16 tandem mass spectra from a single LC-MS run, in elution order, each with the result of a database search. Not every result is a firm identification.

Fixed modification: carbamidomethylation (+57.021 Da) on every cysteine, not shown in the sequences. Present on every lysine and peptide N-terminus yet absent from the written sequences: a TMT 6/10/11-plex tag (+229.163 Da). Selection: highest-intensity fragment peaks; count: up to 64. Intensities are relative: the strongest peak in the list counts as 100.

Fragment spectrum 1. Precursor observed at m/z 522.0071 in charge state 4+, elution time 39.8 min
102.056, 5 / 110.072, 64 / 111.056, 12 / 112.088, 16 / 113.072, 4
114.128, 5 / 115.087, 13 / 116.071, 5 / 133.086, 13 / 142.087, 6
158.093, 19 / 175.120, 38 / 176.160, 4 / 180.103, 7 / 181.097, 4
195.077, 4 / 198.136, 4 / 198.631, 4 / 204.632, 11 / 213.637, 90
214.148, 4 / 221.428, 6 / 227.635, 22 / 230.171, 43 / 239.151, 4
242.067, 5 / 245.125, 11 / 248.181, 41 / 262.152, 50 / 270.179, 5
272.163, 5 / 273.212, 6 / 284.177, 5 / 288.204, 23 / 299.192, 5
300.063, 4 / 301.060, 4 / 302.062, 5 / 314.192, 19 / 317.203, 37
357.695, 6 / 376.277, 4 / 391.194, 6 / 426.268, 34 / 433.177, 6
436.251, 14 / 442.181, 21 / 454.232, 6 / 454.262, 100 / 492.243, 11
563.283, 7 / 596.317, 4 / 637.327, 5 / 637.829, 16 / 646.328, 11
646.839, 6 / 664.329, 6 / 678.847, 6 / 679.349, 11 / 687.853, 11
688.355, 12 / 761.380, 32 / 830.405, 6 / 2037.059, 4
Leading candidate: SHLM(ox)STVRS(ph)PTATESR
Confidence: fair
Close rivals: SHLM(ox)S(ph)TVRSPTATESR (speculative); SHLM(ox)ST(ph)VRSPTATESR (speculative)
Same sequence; the site is what is uncertain.
Protein match: Folliculin (Flcn, Q8QZS3)
Species: Mus musculus
Peak identities (best match): 175.120: y1+; 262.152: y2+; 391.194: y3+; 492.243: y4+; 563.283: y5+; 664.329: y6+; 761.380: y7+; 317.203: b1+; 454.262: b2+; 227.635: b2++; 284.177: b3++; 357.695: b4++; 158.093: y1-NH3+; 245.125: y2-NH3+; 830.405: y8-H3PO4+; 637.327: y12-H3PO4++; 436.251: b2-H2O+; 426.268: a2+; 102.056: immonium E; 110.072: immonium H; 112.088: immonium R-NH3; 230.171: tag ion

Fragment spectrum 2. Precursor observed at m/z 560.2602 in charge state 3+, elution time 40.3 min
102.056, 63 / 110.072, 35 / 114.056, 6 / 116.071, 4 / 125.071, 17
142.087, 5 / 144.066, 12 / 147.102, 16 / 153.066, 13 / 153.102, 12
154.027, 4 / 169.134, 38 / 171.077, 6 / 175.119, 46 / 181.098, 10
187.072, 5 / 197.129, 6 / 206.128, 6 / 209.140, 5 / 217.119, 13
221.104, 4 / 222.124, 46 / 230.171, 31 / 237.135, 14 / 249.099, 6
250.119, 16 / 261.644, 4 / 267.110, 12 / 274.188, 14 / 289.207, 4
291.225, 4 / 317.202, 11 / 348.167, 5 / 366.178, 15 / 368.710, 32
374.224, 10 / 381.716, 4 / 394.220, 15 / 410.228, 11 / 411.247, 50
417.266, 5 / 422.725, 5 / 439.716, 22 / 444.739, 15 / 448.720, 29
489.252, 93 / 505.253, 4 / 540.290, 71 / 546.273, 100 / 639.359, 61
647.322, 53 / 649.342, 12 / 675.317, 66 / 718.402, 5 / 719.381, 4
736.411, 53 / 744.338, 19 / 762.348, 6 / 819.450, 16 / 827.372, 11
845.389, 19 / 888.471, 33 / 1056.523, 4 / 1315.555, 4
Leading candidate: SGDGEST(ph)PVEHVR
Confidence: firm
PTMs: phosphorylation on T7
Chemical formula: C63[13C]4H109N19[15N]O28P
Theoretical neutral mass: 1677.7562 Da
Precursor mass error: +1.5 ppm
Share of listed intensity explained: 75%
Protein match: Cytoplasmic FMR1-interacting protein 1 (Cyfip1, Q7TMB8)
Species: Mus musculus
Peak identities: 175.119: y1+; 274.188: y2+; 411.247: y3+; 206.128: y3++; 540.290: y4+; 639.359: y5+; 736.411: y6+; 368.710: y6++; 317.202: b1+; 374.224: b2+; 489.252: b3+; 546.273: b4+; 675.317: b5+; 762.348: b6+; 394.220: y3-NH3+; 261.644: y4-H2O++; 718.402: y6-H2O+; 719.381: y6-NH3+; 819.450: y7-H3PO4+; 410.228: y7-H3PO4++; 744.338: b6-H2O+; 845.389: b7-H3PO4+; 289.207: a1+; 647.322: a5+; 169.134: internal PV-CO; 187.072: internal GE; 197.129: internal PV; 209.140: internal HV-CO; 237.135: internal HV; 249.099: internal EH-H2O; 267.110: internal EH; 348.167: internal VEH-H2O; 366.178: internal VEH; 102.056: immonium E; 110.072: immonium H; 230.171: tag ion

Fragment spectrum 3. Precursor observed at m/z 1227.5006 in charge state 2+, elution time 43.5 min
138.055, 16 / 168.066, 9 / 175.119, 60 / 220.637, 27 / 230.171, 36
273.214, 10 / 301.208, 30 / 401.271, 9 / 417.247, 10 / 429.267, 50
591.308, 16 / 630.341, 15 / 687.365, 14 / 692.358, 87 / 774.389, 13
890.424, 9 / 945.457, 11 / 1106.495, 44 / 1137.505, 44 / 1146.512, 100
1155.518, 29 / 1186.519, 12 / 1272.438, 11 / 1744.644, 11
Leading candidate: AQSNGSGNGS(ph)DSEM(ox)DTSSLER
Confidence: tentative
Close rivals: AQSNGSGNGSDS(ph)EM(ox)DTSSLER (tentative)
Same sequence; the site is what is uncertain.
Protein match: Rho GTPase-activating protein 35 (Arhgap35, Q91YM2)
Species: Mus musculus
Peak identities (best match): 175.119: y1+; 417.247: y3+; 591.308: y5+; 692.358: y6+; 301.208: b1+; 429.267: b2+; 630.341: b4+; 687.365: b5+; 774.389: b6+; 945.457: b8+; 890.424: y8-CH4SO+; 1106.495: y10-CH4SO+; 1186.519: b11-H3PO4+; 1744.644: b15-H2O+; 273.214: a1+; 401.271: a2+; 230.171: tag ion

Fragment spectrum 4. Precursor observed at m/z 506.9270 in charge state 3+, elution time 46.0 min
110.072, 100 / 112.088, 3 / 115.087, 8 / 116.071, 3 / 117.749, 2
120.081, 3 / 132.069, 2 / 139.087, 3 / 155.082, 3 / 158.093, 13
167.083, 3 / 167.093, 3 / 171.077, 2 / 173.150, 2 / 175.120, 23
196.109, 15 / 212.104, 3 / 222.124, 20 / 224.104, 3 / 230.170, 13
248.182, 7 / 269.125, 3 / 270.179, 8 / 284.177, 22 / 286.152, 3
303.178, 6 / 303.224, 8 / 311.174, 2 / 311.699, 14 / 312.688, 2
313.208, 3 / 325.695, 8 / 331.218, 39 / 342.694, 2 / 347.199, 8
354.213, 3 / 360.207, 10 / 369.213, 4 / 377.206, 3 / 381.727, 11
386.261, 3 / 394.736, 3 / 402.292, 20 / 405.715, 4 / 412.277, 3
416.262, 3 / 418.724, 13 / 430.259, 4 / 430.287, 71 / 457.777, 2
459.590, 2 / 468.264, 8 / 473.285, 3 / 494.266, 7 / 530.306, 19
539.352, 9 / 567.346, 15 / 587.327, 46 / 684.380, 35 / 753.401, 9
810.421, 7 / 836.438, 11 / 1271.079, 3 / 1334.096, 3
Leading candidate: TVHTS(ph)PGGGLGAR
Confidence: fair
Close rivals: TVHT(ph)SPGGGLGAR (speculative)
Same sequence; the site is what is uncertain.
Protein match: Phospholipid phosphatase-related protein type 4 (Plppr4, Q7TME0)
Species: Mus musculus
Peak identities (best match): 175.120: y1+; 303.178: y3+; 416.262: y4+; 473.285: y5+; 530.306: y6+; 587.327: y7+; 684.380: y8+; 342.694: y8++; 331.218: b1+; 430.287: b2+; 567.346: b3+; 284.177: b3++; 158.093: y1-NH3+; 286.152: y3-NH3+; 753.401: y9-H3PO4+; 377.206: y9-H3PO4++; 412.277: b2-H2O+; 325.695: b4-H2O++; 369.213: b5-H3PO4++; 303.224: a1+; 402.292: a2+; 539.352: a3+; 155.082: internal PG; 212.104: internal PGG; 269.125: internal PGGG; 110.072: immonium H; 112.088: immonium R-NH3; 230.170: tag ion

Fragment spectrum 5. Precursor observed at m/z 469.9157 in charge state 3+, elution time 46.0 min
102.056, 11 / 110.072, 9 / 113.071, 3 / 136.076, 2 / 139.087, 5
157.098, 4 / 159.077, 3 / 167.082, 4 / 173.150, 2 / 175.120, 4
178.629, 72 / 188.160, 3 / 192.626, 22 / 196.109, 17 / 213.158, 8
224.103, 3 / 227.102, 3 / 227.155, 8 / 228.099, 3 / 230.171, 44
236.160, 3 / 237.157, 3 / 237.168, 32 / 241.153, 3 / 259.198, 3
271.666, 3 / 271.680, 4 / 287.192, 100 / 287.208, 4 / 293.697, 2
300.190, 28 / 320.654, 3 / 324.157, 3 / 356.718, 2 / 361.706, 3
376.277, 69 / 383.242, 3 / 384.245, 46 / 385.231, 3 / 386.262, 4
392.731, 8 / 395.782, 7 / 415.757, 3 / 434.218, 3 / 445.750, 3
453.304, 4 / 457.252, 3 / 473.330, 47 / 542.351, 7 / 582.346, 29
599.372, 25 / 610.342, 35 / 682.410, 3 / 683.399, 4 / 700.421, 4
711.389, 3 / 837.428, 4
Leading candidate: GPPETGS(ph)PK
Confidence: firm
PTMs: phosphorylation on S7
Chemical formula: C53[13C]8H101N12[15N]2O21P
Theoretical neutral mass: 1406.7212 Da
Precursor mass error: +2.9 ppm
Share of listed intensity explained: 68%
Protein match: Ankyrin-1 (Ank1, Q02357)
Species: Mus musculus
Peak identities: 376.277: y1+; 473.330: y2+; 237.168: y2++; 287.192: b1+; 384.245: b2+; 610.342: b4+; 711.389: b5+; 542.351: y3-H3PO4+; 271.680: y3-H3PO4++; 599.372: y4-H3PO4+; 300.190: y4-H3PO4++; 700.421: y5-H3PO4+; 837.428: b7-H3PO4+; 259.198: a1+; 453.304: a3+; 582.346: a4+; 683.399: a5+; 159.077: internal TG; 227.102: internal PE; 324.157: internal PPE; 102.056: immonium E; 230.171: tag ion

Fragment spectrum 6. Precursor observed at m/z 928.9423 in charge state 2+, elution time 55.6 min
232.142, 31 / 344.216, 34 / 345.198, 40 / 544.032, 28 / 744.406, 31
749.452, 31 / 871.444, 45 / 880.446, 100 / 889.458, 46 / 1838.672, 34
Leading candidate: NSSNTGVGS(ph)PSNTIGR
Confidence: fair
Close rivals: NSS(ph)NTGVGSPSNTIGR (speculative); NS(ph)SNTGVGSPSNTIGR (speculative)
Same sequence; the site is what is uncertain.
Protein match: CLIP-associating protein 1 (Clasp1, Q80TV8)
Species: Mus musculus
Peak identities (best match): 232.142: y2+; 744.406: y7+; 344.216: b1+; 889.458: b7+; 871.444: b7-H2O+

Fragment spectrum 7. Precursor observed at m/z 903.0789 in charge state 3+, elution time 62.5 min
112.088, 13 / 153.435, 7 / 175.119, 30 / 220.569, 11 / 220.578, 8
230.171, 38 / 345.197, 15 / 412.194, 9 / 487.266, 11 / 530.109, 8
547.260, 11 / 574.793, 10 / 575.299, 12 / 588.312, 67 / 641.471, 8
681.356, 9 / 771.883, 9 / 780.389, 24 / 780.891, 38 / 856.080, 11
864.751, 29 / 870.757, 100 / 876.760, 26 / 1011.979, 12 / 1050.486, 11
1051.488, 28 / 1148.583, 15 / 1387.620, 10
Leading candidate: DSDKEDGRES(ph)PSYDTPSQR
Confidence: good
PTMs: phosphorylation on S10
Chemical formula: C102[13C]8H174N29[15N]2O46P
Theoretical neutral mass: 2706.2176 Da
Precursor mass error: -1.0 ppm
Share of listed intensity explained: 52%
Protein match: Sodium bicarbonate cotransporter 3 (Slc4a7, Q8BTY2)
Species: Mus musculus
Peak identities: 175.119: y1+; 487.266: y4+; 588.312: y5+; 1050.486: y9+; 345.197: b1+; 547.260: b3+; 1148.583: b6+; 574.793: b6++; 681.356: b8++; 780.389: b10-H3PO4++; 112.088: immonium R-NH3; 230.171: tag ion; 575.299: b6++ 13C; 780.891: b10-H3PO4++ 13C

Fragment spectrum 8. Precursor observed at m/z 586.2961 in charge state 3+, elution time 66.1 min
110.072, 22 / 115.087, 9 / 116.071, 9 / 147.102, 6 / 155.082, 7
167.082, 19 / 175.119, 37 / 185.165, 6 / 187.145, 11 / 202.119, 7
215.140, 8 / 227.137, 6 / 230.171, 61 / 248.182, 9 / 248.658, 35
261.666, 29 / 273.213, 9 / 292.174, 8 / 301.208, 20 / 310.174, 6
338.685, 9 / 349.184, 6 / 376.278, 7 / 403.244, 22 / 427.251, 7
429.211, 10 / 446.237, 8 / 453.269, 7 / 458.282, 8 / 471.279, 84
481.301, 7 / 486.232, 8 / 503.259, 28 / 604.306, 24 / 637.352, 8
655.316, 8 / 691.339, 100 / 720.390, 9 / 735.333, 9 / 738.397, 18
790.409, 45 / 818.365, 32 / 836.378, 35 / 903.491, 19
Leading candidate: ATS(ph)PSTLVSTGPSSR
Confidence: good
Close rivals: AT(ph)SPSTLVSTGPSSR (speculative)
Same sequence; the site is what is uncertain.
PTMs: phosphorylation on S3
Chemical formula: C67[13C]4H123N19[15N]O29P
Theoretical neutral mass: 1755.8607 Da
Precursor mass error: +3.3 ppm
Share of listed intensity explained: 63%
Protein match: Microtubule-associated protein 4 (Map4, P27546)
Species: Mus musculus
Peak identities (best match): 175.119: y1+; 349.184: y3+; 446.237: y4+; 503.259: y5+; 604.306: y6+; 691.339: y7+; 790.409: y8+; 903.491: y9+; 301.208: b1+; 429.211: y4-NH3+; 486.232: y5-NH3+; 471.279: b3-H3PO4+; 735.333: b5-H2O+; 836.378: b6-H2O+; 273.213: a1+; 155.082: internal GP; 187.145: internal TL-CO; 215.140: internal TL; 230.171: tag ion

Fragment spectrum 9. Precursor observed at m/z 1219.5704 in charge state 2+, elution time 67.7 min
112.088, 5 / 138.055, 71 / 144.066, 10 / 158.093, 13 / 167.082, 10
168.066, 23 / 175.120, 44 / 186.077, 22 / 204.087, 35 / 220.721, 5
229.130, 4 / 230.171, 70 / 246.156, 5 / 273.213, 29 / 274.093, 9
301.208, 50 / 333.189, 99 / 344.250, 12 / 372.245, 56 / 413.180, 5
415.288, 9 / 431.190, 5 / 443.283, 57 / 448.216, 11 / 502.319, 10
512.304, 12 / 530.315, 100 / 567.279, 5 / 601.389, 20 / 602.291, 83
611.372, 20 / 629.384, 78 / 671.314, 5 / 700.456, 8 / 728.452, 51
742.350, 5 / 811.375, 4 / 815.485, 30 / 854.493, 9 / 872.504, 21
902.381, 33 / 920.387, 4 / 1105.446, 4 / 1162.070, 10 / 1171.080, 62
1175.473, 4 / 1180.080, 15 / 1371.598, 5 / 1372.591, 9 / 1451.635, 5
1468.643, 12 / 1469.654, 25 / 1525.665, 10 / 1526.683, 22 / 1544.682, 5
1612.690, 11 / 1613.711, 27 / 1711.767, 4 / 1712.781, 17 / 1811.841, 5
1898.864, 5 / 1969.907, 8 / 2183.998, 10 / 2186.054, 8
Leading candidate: AAASVVSGPPVASDCAS(ph)PGDSAR
Confidence: firm
PTMs: phosphorylation on S17
Chemical formula: C94[13C]4H162N28[15N]O39PS
Theoretical neutral mass: 2437.1148 Da
Precursor mass error: +4.7 ppm
Share of listed intensity explained: 70%
Protein match: Caskin-1 (Caskin1, Q6P9K8)
Species: Mus musculus
Peak identities: 175.120: y1+; 246.156: y2+; 333.189: y3+; 448.216: y4+; 602.291: y6+; 301.208: b1+; 372.245: b2+; 443.283: b3+; 530.315: b4+; 629.384: b5+; 728.452: b6+; 815.485: b7+; 872.504: b8+; 158.093: y1-NH3+; 229.130: y2-NH3+; 431.190: y4-NH3+; 671.314: y7-H3PO4+; 742.350: y8-H3PO4+; 902.381: y9-H3PO4+; 1175.473: y12-H3PO4+; 1371.598: y14-H3PO4+; 1468.643: y15-H3PO4+; 1525.665: y16-H3PO4+; 1711.767: y18-H3PO4+; 512.304: b4-H2O+; 611.372: b5-H2O+; 854.493: b8-H2O+; 273.213: a1+; 344.250: a2+; 415.288: a3+; 502.319: a4+; 601.389: a5+; 700.456: a6+; 567.279: internal PPVASD; 112.088: immonium R-NH3; 230.171: tag ion; 1372.591: y14-H3PO4+ 13C

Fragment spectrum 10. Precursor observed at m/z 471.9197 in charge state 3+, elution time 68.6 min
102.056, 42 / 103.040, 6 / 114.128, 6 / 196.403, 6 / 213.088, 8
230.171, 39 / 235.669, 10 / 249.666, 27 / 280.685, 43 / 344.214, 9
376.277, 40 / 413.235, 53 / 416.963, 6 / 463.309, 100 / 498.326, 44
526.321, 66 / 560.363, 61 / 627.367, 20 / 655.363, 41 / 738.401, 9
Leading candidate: GGS(ph)LETPSK
Confidence: firm
PTMs: phosphorylation on S3
Chemical formula: C52[13C]8H103N12[15N]2O22P
Theoretical neutral mass: 1412.7318 Da
Precursor mass error: +3.9 ppm
Share of listed intensity explained: 77%
Protein match: Immunoglobulin-like domain-containing receptor 2 (Ildr2, B5TVM2)
Species: Mus musculus
Peak identities: 376.277: y1+; 463.309: y2+; 560.363: y3+; 280.685: y3++; 344.214: b2+; 413.235: b3-H3PO4+; 526.321: b4-H3PO4+; 655.363: b5-H3PO4+; 102.056: immonium E; 230.171: tag ion

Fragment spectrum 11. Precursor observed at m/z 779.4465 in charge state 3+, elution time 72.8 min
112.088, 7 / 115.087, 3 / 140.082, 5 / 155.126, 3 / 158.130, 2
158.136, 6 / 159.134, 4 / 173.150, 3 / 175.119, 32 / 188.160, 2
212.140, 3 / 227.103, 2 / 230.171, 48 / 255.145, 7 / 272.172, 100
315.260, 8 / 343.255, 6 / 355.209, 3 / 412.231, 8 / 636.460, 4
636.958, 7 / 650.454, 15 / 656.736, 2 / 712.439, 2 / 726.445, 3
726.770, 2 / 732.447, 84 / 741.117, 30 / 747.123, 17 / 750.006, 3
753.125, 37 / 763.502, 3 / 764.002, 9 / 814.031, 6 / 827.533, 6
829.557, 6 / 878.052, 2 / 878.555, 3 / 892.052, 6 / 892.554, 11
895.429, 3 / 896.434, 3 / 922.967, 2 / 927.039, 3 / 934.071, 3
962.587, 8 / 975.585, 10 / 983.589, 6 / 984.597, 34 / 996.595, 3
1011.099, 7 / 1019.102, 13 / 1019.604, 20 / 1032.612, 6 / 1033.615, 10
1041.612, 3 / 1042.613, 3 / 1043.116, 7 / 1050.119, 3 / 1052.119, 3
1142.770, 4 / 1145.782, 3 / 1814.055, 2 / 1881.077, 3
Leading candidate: IKELKPEQETT(ph)PR
Confidence: good
PTMs: phosphorylation on T11
Chemical formula: C92[13C]12H178N22[15N]3O32P
Theoretical neutral mass: 2335.3121 Da
Precursor mass error: +2.4 ppm
Share of listed intensity explained: 39%
Protein match: Band 4.1-like protein 1 (Epb41l1, Q9Z2H5)
Species: Mus musculus
Peak identities: 175.119: y1+; 272.172: y2+; 343.255: b1+; 829.557: b3+; 650.454: b5++; 763.502: b7++; 827.533: b8++; 892.052: b9++; 255.145: y2-NH3+; 355.209: y3-H3PO4+; 934.071: b10-NH3++; 315.260: a1+; 112.088: immonium R-NH3; 230.171: tag ion; 892.554: b9++ 13C

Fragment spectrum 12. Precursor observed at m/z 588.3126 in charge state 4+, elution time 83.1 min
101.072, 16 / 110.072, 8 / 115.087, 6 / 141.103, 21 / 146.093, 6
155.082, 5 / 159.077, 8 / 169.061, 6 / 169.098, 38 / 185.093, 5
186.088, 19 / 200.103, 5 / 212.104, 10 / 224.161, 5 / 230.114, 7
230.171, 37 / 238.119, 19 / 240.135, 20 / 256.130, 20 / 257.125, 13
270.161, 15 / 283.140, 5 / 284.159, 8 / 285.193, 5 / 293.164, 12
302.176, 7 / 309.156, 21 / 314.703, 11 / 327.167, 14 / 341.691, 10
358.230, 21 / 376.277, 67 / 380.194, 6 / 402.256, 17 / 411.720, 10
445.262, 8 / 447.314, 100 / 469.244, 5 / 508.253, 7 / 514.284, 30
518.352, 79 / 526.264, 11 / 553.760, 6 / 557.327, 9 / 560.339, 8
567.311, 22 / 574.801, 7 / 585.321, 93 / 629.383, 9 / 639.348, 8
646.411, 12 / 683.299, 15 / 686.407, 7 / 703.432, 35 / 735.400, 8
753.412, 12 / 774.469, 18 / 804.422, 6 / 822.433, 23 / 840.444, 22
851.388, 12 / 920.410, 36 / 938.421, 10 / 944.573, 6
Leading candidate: QSS(ph)APASPAASAAGLAGQAAK
Confidence: good
Close rivals: QS(ph)SAPASPAASAAGLAGQAAK (speculative)
Same sequence; the site is what is uncertain.
PTMs: phosphorylation on S3
Chemical formula: C91[13C]8H167N26[15N]2O35P
Theoretical neutral mass: 2349.2095 Da
Precursor mass error: +5.0 ppm
Share of listed intensity explained: 76%
Protein match: Calcium/calmodulin-dependent protein kinase II gamma (Camk2g, A0A286YCW8)
Species: Mus musculus
Peak identities (best match): 376.277: y1+; 447.314: y2+; 224.161: y2++; 518.352: y3+; 646.411: y4+; 703.432: y5+; 774.469: y6+; 944.573: y8+; 358.230: b1+; 445.262: b2+; 683.299: b4+; 851.388: b6+; 938.421: b7+; 629.383: y4-NH3+; 686.407: y5-NH3+; 514.284: b3-H3PO4+; 585.321: b4-H3PO4+; 753.412: b6-H3PO4+; 840.444: b7-H3PO4+; 920.410: b7-H2O+; 141.103: internal AP-CO; 159.077: internal AS; 169.098: internal AP; 185.093: internal SP; 186.088: internal GQ; 200.103: internal QA; 212.104: internal AAS-H2O; 230.114: internal AAS; 238.119: internal PAS-H2O; 240.135: internal APA; 256.130: internal PAS; 257.125: internal AGQ; 327.167: internal APAS; 469.244: internal PAASAA; 101.072: immonium Q; 230.171: tag ion

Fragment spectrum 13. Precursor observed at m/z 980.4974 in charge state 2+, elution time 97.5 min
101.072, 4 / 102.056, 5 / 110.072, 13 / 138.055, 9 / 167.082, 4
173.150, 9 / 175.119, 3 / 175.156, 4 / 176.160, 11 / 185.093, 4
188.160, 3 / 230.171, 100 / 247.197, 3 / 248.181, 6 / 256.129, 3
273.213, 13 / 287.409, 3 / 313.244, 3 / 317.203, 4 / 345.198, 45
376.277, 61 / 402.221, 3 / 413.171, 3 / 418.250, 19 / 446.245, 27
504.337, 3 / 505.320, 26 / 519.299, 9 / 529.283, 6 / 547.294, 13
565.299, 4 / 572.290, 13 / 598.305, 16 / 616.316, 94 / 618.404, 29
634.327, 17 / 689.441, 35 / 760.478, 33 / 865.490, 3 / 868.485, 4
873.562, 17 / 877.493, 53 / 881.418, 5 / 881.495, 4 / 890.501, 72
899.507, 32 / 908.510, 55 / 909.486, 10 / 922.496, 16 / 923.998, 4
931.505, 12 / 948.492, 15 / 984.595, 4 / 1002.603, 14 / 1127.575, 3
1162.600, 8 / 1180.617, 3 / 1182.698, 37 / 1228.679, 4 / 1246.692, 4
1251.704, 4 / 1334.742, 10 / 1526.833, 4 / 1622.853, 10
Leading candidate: DTTS(ph)PM(ox)ELAALEK
Confidence: firm
PTMs: phosphorylation on S4 and oxidation on M6
Chemical formula: C75[13C]8H141N16[15N]2O31PS
Theoretical neutral mass: 1958.9678 Da
Precursor mass error: +6.4 ppm
Share of listed intensity explained: 57%
Protein match: Phosphofurin acidic cluster sorting protein 1 (Pacs1, Q8K212)
Species: Mus musculus
Peak identities: 376.277: y1+; 505.320: y2+; 618.404: y3+; 689.441: y4+; 760.478: y5+; 873.562: y6+; 1002.603: y7+; 1246.692: y9+; 345.198: b1+; 446.245: b2+; 547.294: b3+; 984.595: y7-H2O+; 1182.698: y9-CH4SO+; 1228.679: y9-H2O+; 529.283: b3-H2O+; 616.316: b4-H3PO4+; 317.203: a1+; 418.250: a2+; 519.299: a3+; 931.505: precursor-H3PO4++; 948.492: precursor-CH4SO++; 102.056: immonium E; 230.171: tag ion

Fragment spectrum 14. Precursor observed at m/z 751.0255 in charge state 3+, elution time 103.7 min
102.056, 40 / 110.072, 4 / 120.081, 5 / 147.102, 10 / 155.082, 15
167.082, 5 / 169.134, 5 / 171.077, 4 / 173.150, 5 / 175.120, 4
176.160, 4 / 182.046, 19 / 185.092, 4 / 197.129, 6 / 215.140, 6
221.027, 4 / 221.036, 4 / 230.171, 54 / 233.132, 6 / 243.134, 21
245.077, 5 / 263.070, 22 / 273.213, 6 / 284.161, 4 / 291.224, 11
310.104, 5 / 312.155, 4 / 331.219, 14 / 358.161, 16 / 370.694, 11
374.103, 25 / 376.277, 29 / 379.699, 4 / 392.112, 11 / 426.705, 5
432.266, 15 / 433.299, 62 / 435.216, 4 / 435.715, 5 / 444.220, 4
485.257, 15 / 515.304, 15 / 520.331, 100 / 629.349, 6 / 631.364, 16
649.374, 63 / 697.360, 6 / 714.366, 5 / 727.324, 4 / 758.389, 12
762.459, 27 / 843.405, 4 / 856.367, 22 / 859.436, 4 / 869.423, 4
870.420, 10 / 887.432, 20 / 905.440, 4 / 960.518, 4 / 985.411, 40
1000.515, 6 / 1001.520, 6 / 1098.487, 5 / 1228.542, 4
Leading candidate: TTT(ph)NEELEDM(ox)LESGK
Confidence: good
PTMs: phosphorylation on T3 and oxidation on M10
Chemical formula: C84[13C]8H154N19[15N]2O39PS
Theoretical neutral mass: 2250.0380 Da
Precursor mass error: +7.4 ppm
Share of listed intensity explained: 75%
Protein match: Syntaxin-1B (Stx1b, P61264)
Species: Mus musculus
Peak identities: 376.277: y1+; 433.299: y2+; 520.331: y3+; 649.374: y4+; 762.459: y5+; 331.219: b1+; 432.266: b2+; 727.324: b4+; 856.367: b5+; 985.411: b6+; 1098.487: b7+; 631.364: y4-H2O+; 960.518: y7-CH4SO+; 515.304: b3-H3PO4+; 629.349: b4-H3PO4+; 758.389: b5-H3PO4+; 887.432: b6-H3PO4+; 1000.515: b7-H3PO4+; 215.140: internal EL-CO; 243.134: internal EL; 245.077: internal ED; 263.070: internal DM(ox); 358.161: internal LED; 374.103: internal EDM(ox)-H2O; 392.112: internal EDM(ox); 102.056: immonium E; 230.171: tag ion; 1001.520: b7-H3PO4+ 13C

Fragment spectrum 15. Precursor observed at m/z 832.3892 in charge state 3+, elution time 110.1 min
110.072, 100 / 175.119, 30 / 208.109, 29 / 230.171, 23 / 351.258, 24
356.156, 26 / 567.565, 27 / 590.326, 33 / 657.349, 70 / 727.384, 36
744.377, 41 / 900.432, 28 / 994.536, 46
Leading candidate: NGGQASSS(ph)PNYEGPLHSLQSR
Confidence: fair
Close rivals: NGGQASS(ph)SPNYEGPLHSLQSR (speculative)
Same sequence; the site is what is uncertain.
Protein match: Transcription factor 4 (Tcf4, Q60722)
Species: Mus musculus
Peak identities (best match): 175.119: y1+; 590.326: y5+; 727.384: y6+; 994.536: y9+; 657.349: b5+; 744.377: b6+; 900.432: b8-H3PO4+; 110.072: immonium H; 230.171: tag ion

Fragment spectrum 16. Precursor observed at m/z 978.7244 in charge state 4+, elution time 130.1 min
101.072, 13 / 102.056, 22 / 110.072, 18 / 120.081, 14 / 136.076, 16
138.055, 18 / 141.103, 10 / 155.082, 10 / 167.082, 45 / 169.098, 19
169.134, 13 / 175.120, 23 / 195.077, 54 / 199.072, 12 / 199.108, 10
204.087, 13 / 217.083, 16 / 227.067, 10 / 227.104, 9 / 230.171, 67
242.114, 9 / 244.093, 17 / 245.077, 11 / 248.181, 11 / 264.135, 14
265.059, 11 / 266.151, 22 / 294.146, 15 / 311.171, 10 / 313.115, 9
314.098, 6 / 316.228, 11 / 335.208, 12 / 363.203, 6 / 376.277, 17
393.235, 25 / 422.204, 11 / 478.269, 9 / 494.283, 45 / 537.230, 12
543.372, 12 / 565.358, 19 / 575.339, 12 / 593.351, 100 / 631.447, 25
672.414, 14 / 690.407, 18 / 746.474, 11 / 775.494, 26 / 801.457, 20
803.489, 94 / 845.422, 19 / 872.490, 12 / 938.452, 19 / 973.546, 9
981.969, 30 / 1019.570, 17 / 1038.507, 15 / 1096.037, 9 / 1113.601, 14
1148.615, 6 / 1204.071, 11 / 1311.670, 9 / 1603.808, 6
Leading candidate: YTVPLPS(ph)PVQDSENLSGESGSFYEGTDDKVR
Confidence: good
Close rivals: YTVPLPSPVQDS(ph)ENLSGESGSFYEGTDDKVR (speculative)
Same sequence; the site is what is uncertain.
PTMs: phosphorylation on S7
Chemical formula: C162[13C]8H262N39[15N]2O62P
Theoretical neutral mass: 3910.8556 Da
Precursor mass error: +3.3 ppm
Share of listed intensity explained: 58%
Protein match: Microtubule-associated protein 2 (Map2, P20357)
Species: Mus musculus
Peak identities (best match): 175.120: y1+; 631.447: y3+; 316.228: y3++; 746.474: y4+; 1019.570: y7+; 1148.615: y8+; 1311.670: y9+; 845.422: y13++; 938.452: y15++; 981.969: y16++; 1038.507: y17++; 393.235: b1+; 494.283: b2+; 593.351: b3+; 690.407: b4+; 803.489: b5+; 575.339: b3-H2O+; 565.358: a3+; 775.494: a5+; 199.072: internal SE-H2O; 217.083: internal SE; 244.093: internal QD; 265.059: internal PS(ph); 101.072: immonium Q; 102.056: immonium E; 120.081: immonium F; 136.076: immonium Y; 230.171: tag ion

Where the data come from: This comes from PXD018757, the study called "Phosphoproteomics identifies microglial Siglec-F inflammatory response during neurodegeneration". Biological source: Mus musculus. Proteolysis was carried out with trypsin. The data were collected using HCD fragmentation.